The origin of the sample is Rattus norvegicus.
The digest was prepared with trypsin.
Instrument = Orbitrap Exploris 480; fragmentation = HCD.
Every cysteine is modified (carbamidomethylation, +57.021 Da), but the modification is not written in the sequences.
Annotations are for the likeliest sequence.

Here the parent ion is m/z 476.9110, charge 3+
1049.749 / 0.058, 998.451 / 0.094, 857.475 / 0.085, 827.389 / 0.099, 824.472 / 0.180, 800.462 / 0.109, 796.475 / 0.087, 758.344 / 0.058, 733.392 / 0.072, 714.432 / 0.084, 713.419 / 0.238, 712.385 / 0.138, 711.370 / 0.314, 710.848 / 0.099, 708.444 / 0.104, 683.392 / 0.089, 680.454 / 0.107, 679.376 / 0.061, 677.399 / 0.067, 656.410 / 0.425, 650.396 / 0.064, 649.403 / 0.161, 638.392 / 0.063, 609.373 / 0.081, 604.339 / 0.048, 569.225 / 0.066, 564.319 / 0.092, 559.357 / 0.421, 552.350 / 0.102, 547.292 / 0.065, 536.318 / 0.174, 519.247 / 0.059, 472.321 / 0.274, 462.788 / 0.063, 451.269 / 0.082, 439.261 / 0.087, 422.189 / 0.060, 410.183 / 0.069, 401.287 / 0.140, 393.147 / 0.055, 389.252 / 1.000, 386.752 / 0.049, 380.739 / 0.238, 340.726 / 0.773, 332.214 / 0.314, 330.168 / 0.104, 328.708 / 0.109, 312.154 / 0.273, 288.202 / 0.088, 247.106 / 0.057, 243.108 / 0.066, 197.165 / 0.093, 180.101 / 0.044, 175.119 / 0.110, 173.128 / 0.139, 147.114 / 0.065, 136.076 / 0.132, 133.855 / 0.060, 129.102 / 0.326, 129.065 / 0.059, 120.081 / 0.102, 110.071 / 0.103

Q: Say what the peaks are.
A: 175.119 [y1 +R], 288.202 [y2 +L], 401.287 [y3 +I], 472.321 [y4 +A], 559.357 [y5 +S], 656.410 [y6 +P], 328.708 [y6^2+], 713.419 [y7 +G], 800.462 [y8 +S], 857.475 [y9 +G], 129.065 [b2 +AG], 243.108 [b4 +GG], 638.392 [y6-18], 410.183 [b7-18]

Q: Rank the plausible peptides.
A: AGGGAGGSGGSGPSAILR
Assignment confidence: 99%
Other contenders: none

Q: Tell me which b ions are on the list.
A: b2 and b4.

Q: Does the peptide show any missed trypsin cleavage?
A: Count: 0.

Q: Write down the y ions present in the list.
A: y1, y2, y3, y4, y5, y6, y7, y8 and y9.

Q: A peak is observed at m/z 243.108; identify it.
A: The m/z 243.108 peak is b4, meaning the first 4 residues (AGGG), charge 1+.